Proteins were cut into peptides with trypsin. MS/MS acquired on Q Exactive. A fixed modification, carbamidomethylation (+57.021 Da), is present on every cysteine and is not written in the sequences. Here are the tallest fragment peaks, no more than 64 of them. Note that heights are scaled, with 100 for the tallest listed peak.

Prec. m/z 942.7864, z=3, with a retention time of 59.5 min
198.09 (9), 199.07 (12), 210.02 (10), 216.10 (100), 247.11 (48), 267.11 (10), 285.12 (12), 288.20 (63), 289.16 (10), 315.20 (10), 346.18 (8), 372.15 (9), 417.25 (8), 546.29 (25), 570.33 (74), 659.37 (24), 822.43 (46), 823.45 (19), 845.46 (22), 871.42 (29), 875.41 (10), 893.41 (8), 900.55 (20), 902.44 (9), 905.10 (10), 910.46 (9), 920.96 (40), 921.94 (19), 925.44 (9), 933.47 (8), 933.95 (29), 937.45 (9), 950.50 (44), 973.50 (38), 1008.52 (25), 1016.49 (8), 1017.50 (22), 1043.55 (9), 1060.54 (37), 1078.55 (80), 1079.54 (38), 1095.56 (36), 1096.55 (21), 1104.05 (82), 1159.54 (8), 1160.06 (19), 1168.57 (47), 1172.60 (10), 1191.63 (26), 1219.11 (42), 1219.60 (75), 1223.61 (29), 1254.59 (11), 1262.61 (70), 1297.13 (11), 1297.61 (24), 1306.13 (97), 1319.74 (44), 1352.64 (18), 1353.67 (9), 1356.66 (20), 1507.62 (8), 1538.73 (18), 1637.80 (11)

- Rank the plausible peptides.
  NTSSTESSSPREEDKIQQYIEEIR
Match confidence: 99%

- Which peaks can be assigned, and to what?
  b2 at 216.10 | y22^2 at 1306.13 | y18^2 at 1104.05 | y8 at 1078.55 | y21^2 at 1262.61 | y2 at 288.20 | y19^2 at 1168.57 | y6 at 822.43 | y7 at 950.50 | y10 at 1319.74 | y20^2 at 1219.11 | y15^2 at 973.50 | y17^2 at 1060.54 | y9 at 1191.63 | y4 at 546.29 | y22-NH3^2 at 1297.61 | y5 at 659.37 | y23^2 at 1356.66 | y19-NH3^2 at 1160.06 | b3-H2O at 285.12 | b2-NH3 at 199.07 | y22-H2O^2 at 1297.13 | b4-H2O at 372.15 | b2-H2O at 198.09 | y7-NH3 at 933.47 | b14 at 1507.62 | y3 at 417.25

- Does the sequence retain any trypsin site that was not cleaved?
  2, namely after R11 and K15.

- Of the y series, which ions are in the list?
  y2, y3, y4, y5, y6, y7, y8, y9, y10, y15, y17, y18, y19, y20, y21, y22 and y23.

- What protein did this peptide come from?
  MSP domain-containing protein (DPMN_178182, A0A9D4IJM6), residues 171 to 194.

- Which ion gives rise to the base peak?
  m/z 216.10 is b2: the first 2 residues (NT), charge 1+.